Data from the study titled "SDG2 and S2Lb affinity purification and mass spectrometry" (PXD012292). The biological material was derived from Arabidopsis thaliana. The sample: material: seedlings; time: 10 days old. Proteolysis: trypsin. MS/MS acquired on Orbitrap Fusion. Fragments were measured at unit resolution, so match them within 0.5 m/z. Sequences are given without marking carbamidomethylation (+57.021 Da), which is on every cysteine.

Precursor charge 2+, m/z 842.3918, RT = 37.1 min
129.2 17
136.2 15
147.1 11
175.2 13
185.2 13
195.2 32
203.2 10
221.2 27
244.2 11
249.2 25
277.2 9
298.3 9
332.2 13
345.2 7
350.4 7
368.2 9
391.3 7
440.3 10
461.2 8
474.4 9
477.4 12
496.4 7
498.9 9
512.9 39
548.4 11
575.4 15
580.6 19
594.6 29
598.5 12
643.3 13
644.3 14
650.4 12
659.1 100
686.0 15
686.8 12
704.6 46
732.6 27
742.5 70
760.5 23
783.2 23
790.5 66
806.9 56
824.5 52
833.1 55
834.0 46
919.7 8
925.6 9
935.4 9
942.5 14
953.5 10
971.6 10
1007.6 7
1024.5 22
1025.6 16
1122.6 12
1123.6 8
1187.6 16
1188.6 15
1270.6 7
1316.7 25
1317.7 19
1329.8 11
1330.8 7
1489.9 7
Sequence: GHPVHDVPNAYEFTT
Chance of being right: 99%
Modifications: none
Formula: C76H106N20O24
What each peak is: y2+ at 221.2, y3+ at 368.2, y8+ at 942.5, y13+ at 1489.9, b2+ at 195.2, b4+ at 391.3, b6+ at 643.3, b7+ at 742.5, b9+ at 953.5, b9++ at 477.4, b10+ at 1024.5, b10++ at 512.9, b11+ at 1187.6, b12+ at 1316.7, b12++ at 659.1, b13++ at 732.6, b14++ at 783.2, y2-H2O+ at 203.2, y3-H2O+ at 350.4, b10-NH3+ at 1007.6, prec-H2O++ at 833.1, immonium Y at 136.2, b10+ isotope at 1025.6, b11+ isotope at 1188.6, b12+ isotope at 1317.7